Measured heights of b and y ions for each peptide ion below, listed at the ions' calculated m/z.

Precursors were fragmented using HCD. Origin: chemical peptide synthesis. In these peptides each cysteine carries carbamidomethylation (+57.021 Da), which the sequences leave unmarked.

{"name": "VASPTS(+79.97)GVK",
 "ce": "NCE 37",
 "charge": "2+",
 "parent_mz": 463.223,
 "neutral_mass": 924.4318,
 "mass": [147.1128, 171.1128, 246.1812, 258.1448, 303.2027, 334.6544, 355.1976, 378.1704, 470.2010, 571.2487, 668.3015, 755.3335, 826.3706],
 "rel_int": [330, 1000, 40, 140, 200, 430, 110, 50, 40, 30, 160, 140, 70],
 "ann": ["y1", "b2", "y2", "b3", "y3", "y6^2", "b4", "y7^2", "y4", "y5", "y6", "y7", "y8"]}

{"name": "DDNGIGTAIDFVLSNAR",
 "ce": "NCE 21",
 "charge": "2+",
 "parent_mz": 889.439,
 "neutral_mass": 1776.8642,
 "mass": [175.1190, 246.1561, 345.1041, 360.1990, 402.1255, 447.2310, 515.2096, 560.3151, 572.2311, 659.3835, 673.2787, 688.8802, 717.3910, 744.3159, 774.4125, 806.4519, 857.4000, 921.4789, 972.4269, 1034.5629, 1105.6000, 1119.4952, 1206.6477, 1218.5637, 1263.6692, 1331.6478, 1376.7533, 1418.6798, 1433.7747, 1603.7599],
 "rel_int": [30, 40, 30, 80, 330, 260, 290, 250, 40, 110, 70, 50, 90, 90, 80, 130, 100, 430, 50, 380, 310, 30, 170, 70, 1000, 60, 60, 20, 40, 10],
 "ann": ["y1", "y2", "b3", "y3", "b4", "y4", "b5", "y5", "b6", "y6", "b7", "y13^2", "y14^2", "b8", "y15^2", "y7", "b9", "y8", "b10", "y9", "y10", "b11", "y11", "b12", "y12", "b13", "y13", "b14", "y14", "b16"]}

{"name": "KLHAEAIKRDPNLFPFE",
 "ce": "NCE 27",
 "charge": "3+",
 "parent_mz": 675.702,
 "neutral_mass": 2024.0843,
 "mass": [148.0604, 242.1863, 295.1288, 379.2452, 392.1816, 539.2500, 579.3250, 581.8382, 630.3646, 687.3860, 743.9281, 817.4623, 865.9886, 892.4600, 939.5229, 949.0020],
 "rel_int": [250, 20, 130, 20, 600, 60, 20, 50, 10, 30, 150, 1000, 40, 40, 130, 40],
 "ann": ["y1", "b2", "y2", "b3", "y3", "y4", "b5", "b10^2", "b11^2", "b12^2", "b13^2", "b14^2", "b15^2", "y15^2", "b16^2", "y16^2"]}

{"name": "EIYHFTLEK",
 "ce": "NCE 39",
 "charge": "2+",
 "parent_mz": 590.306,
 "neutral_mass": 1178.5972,
 "mass": [147.1128, 243.1339, 276.1554, 387.7109, 389.2395, 469.2425, 490.2871, 525.7845, 543.2562, 637.3555, 690.3246, 774.4145, 791.3723, 904.4564, 937.4778],
 "rel_int": [1000, 500, 540, 540, 300, 140, 680, 20, 330, 930, 230, 510, 360, 70, 290],
 "ann": ["y1", "b2", "y2", "y6^2", "y3", "y7^2", "y4", "y8^2", "b4", "y5", "b5", "y6", "b6", "b7", "y7"]}

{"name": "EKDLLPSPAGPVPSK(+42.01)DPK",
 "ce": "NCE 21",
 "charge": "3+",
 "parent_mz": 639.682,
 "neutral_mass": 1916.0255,
 "mass": [244.1656, 258.1448, 357.1951, 373.1718, 440.7424, 455.2556, 476.2609, 483.7664, 486.2558, 504.7717, 553.2980, 567.8113, 599.3399, 602.8323, 611.3273, 616.3301, 651.3586, 659.8537, 696.3926, 713.3828, 716.3958, 783.4247, 812.4512, 837.4409, 909.5040, 951.5146, 966.5255, 1008.5360, 1037.5626, 1134.6154, 1204.6572],
 "rel_int": [210, 30, 190, 20, 20, 230, 50, 180, 40, 80, 40, 350, 320, 240, 60, 20, 20, 560, 30, 1000, 80, 130, 30, 50, 220, 120, 120, 180, 30, 10, 90],
 "ann": ["y2", "b2", "y6^2", "b3", "b8^2", "y8^2", "b9^2", "y9^2", "b4", "b10^2", "b11^2", "y11^2", "b5", "b12^2", "y12^2", "y5", "b13^2", "y13^2", "b6", "y6", "y14^2", "b7", "y7", "b16^2", "y8", "b9", "y9", "b10", "y10", "y11", "b12"]}

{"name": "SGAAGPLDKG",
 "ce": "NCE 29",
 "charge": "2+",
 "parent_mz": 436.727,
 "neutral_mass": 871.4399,
 "mass": [145.0608, 204.1343, 216.0979, 265.1526, 287.1350, 293.6634, 319.1612, 329.1819, 344.1565, 364.7005, 432.2453, 529.2980, 586.3195, 657.3566, 728.3937, 785.4152],
 "rel_int": [720, 180, 920, 150, 120, 110, 270, 70, 50, 20, 60, 490, 1000, 860, 280, 160],
 "ann": ["b2", "y2", "b3", "y5^2", "b4", "y6^2", "y3", "y7^2", "b5", "y8^2", "y4", "y5", "y6", "y7", "y8", "y9"]}

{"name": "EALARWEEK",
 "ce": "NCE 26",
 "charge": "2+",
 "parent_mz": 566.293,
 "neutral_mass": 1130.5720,
 "mass": [147.1128, 201.0870, 276.1554, 314.1711, 405.1980, 466.2534, 501.7720, 541.3093, 591.2773, 727.3886, 747.3784, 818.4155, 856.4312, 931.4996, 985.4738],
 "rel_int": [360, 220, 700, 100, 70, 260, 350, 100, 100, 90, 120, 300, 1000, 320, 610],
 "ann": ["y1", "b2", "y2", "b3", "y3", "y7^2", "y8^2", "b5", "y4", "b6", "y5", "y6", "b7", "y7", "b8"]}